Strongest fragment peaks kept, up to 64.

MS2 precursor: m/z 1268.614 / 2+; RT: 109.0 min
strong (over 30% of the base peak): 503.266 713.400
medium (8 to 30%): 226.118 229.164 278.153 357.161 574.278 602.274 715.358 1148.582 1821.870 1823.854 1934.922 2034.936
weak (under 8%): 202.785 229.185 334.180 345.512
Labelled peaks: y(2) +MK = 278.15, y(4) +PQ = 503.27, y(6) +PL = 713.40, y(10) = 1148.58, y(17) = 1821.87, b(3) +YVA = 334.18, b(5) +MH = 602.27, b(6) +I = 715.36, b(17) = 1823.85, a(5) = 574.28, int PQ = 226.12, int PQM = 357.16
First choice: YVAMHISAEEGSIGNTYPLPQMK (probable, 90%)
Formula: C112H174N28O35S2 | Calculated monoisotopic mass: 2535.2138 Da | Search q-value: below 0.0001 | Protein: Acetyl-CoA carboxylase (pod-2, H2L0M0) | Location: 1101-1123 | Organism: Caenorhabditis elegans | Precursor neutral mass: 2535.213 Da

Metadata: Sample species: Caenorhabditis elegans. Sample conditions: material: whole animals, neuronal proteins labelled by TurboID; genotype: pan-neuronal pkc-1(A160E) gain of function; pan-neuronal TurboID; time: young adult; extract: streptavidin-enriched proteins, total peptides. Digested with trypsin. Instrument: Q Exactive HF; fragmentation: HCD.